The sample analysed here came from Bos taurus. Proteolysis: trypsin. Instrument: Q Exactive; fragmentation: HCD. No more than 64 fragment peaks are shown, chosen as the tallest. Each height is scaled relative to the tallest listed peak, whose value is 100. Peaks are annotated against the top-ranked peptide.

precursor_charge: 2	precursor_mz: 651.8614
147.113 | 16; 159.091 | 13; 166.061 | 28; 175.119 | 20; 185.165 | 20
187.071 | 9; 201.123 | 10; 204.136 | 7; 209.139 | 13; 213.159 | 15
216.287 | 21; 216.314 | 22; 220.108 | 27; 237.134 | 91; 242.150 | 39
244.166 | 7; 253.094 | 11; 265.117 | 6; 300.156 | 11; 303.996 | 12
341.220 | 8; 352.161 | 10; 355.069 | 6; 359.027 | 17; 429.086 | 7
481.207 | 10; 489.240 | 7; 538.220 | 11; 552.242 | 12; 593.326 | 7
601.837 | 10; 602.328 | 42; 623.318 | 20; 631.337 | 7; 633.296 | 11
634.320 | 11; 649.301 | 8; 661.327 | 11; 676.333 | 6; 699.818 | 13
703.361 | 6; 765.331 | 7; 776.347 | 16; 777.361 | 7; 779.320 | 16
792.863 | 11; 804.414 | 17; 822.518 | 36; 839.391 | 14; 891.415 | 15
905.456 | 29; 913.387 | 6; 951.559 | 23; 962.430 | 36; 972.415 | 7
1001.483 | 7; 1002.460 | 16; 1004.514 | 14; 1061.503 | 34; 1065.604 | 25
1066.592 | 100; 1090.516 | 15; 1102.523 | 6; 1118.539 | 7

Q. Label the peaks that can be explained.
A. y1 +R = 175.119; y8 = 822.518; y9 +E = 951.559; y10 +N(deam) = 1066.592; y11++ +H = 602.328; b2 +VH = 237.134; b3 +N(deam) = 352.161; b4 +E = 481.207; b5 +G = 538.220; y11-H2O++ = 593.326; b6-H2O = 633.296; a2 = 209.139; internal EGL = 300.156

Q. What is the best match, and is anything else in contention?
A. VHN(deam)EGLPAPIVR, probability 0.99